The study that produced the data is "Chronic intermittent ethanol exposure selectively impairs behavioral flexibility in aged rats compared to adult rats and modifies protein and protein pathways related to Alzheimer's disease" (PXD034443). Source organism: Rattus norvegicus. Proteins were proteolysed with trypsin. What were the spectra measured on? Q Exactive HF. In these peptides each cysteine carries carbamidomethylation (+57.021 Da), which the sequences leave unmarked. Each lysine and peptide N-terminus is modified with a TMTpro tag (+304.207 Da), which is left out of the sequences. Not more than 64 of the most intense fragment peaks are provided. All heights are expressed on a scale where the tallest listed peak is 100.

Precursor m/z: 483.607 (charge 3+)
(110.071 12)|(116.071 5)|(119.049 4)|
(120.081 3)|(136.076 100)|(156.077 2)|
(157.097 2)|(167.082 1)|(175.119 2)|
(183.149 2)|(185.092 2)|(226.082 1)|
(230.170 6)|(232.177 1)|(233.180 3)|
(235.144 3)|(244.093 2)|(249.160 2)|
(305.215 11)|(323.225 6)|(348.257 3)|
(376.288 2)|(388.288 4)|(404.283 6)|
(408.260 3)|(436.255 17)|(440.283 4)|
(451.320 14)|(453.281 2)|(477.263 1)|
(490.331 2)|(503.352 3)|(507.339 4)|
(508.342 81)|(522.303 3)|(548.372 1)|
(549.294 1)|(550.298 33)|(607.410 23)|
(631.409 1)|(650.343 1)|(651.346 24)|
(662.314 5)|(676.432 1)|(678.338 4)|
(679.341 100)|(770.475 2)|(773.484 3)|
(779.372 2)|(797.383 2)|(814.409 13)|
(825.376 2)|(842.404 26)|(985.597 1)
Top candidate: MNEYVGK (prob. 0.99)
PTMs: only the fixed ones
Molecular formula: C52[13C]14H107N11[15N]4O18S
Calculated mass: 1447.7990 Da
Explained intensity: 82%
Protein's organism: Rattus norvegicus
Observed mass: 1447.799 Da
Stretches of unproven order: none
Matched peaks:
136.076,imm. Y
157.097,internal-VG
226.082,internal-NE-H2O
244.093,internal-NE
305.215,whole tag
408.260,a1
436.255,b1
451.320,y1
490.331,y2-H2O
508.342,y2
522.303,a2
550.298,b2
607.410,y3
651.346,a3
662.314,b3-NH3
679.341,b3
770.475,y4
814.409,a4
825.376,b4-NH3
842.404,b4